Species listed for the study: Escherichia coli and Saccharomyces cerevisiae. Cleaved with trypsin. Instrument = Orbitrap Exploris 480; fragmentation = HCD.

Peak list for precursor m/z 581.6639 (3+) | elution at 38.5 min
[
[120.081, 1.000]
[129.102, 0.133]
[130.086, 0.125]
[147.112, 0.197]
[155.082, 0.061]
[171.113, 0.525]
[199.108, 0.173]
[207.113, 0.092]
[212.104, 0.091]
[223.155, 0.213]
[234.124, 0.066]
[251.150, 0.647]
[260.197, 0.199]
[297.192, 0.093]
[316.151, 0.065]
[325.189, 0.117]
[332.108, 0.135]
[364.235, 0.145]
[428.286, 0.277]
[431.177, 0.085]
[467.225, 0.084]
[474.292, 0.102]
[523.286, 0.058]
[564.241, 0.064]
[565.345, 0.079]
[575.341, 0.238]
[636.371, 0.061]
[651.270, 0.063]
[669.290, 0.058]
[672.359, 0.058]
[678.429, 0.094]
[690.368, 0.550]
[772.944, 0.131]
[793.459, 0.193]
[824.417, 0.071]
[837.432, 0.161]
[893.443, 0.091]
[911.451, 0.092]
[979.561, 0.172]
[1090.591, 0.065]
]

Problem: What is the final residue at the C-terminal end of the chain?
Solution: It is lysine (K).

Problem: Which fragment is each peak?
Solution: y1 +K at 147.112, y2 +I at 260.197, y4 +PA at 428.286, y5 +H at 565.345, y6 +L at 678.429, y7 +D at 793.459, y9 +SV at 979.561, y15 2+ at 772.944, b2 +TP at 199.108, b6 at 523.286, b7 +L at 636.371, y1-H2O at 129.102, y1-NH3 at 130.086, y10-NH3 at 1090.591, a2 at 171.113, int PGG at 212.104, int PGGL at 325.189

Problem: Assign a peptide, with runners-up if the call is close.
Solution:
* TPPGGLLQSVDLHPAIK (confident, 99%)

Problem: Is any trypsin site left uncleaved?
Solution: Zero missed sites.

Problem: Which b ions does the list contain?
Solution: b2, b6 and b7.

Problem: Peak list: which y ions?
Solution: y1, y2, y4, y5, y6, y7, y9 and y15.

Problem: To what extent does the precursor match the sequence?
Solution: m/z calculated: 581.6648. Resulting error: -1.6 ppm.